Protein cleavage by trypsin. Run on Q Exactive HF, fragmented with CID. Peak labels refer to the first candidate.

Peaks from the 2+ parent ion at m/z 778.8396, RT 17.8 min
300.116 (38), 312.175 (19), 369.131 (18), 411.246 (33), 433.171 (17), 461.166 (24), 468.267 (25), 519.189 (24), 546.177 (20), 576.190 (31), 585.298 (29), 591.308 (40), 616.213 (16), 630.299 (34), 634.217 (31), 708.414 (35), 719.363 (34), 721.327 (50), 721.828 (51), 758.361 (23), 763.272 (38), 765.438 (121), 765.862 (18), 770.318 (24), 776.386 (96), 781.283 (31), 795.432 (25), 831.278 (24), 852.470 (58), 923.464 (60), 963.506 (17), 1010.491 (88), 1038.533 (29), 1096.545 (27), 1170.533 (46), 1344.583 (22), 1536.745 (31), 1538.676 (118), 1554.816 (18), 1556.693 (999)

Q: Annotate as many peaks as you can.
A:
591.308 y5+
719.363 y6+
776.386 y7+
923.464 y8+
1010.491 y9+
1170.533 y10+
1344.583 y12+
721.327 y13++
300.116 b3+
634.217 b6+
781.283 b7+
616.213 b6-H2O+
763.272 b7-H2O+
770.318 precursor-NH3++
519.189 PSSC(+57.02)S internal
721.828 y13++ M+1

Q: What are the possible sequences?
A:
#1 DPSSC(+57.02)SFGQSESLR, probability 0.99

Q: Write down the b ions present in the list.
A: b3, b6 and b7.

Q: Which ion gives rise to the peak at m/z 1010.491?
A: Peak at m/z 1010.491, assigned y9+: the last 9 residues (SFGQSESLR), charge 1+.

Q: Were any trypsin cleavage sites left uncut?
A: The peptide contains none.